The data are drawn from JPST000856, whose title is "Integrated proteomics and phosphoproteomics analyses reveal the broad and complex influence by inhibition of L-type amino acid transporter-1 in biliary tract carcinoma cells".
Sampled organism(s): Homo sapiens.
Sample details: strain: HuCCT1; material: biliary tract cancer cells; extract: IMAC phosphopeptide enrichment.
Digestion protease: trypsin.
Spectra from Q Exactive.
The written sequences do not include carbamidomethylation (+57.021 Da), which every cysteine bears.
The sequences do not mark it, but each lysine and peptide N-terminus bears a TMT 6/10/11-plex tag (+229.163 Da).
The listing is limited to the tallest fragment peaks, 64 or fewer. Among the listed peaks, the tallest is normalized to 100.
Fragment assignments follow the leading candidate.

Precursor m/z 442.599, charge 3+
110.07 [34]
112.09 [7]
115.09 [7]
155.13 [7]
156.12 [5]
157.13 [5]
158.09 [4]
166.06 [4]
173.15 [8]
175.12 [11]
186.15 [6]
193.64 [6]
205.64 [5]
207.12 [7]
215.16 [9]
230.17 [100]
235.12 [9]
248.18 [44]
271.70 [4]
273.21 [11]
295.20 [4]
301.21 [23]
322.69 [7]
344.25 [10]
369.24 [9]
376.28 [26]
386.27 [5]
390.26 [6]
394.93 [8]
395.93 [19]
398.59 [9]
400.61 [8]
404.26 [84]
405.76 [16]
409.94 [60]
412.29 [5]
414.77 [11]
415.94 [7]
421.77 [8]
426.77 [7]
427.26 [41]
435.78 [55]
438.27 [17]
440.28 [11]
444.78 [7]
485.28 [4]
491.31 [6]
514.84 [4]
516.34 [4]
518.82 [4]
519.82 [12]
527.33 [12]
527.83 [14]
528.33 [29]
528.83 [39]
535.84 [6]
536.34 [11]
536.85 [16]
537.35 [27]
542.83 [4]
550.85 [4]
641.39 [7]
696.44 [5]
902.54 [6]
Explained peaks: y1 at 376.28 | y3++ at 295.20 | b1 at 386.27 | b1++ at 193.64 | y6-H3PO4++ at 421.77 | b2-NH3 at 440.28 | b5-H3PO4 at 696.44 | b6-H3PO4++ at 426.77 | parent-H3PO4+++ at 409.94 | R-NH3 immonium at 112.09 | whole tag at 230.17
Possible identities:
#1 RALS(+79.97)GRK, probable
Mods: phosphorylation on S4
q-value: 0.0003
Taxon: Homo sapiens
Neutral mass: 1324.775 Da
Order not shown by the fragments: A2-S4, G5-R6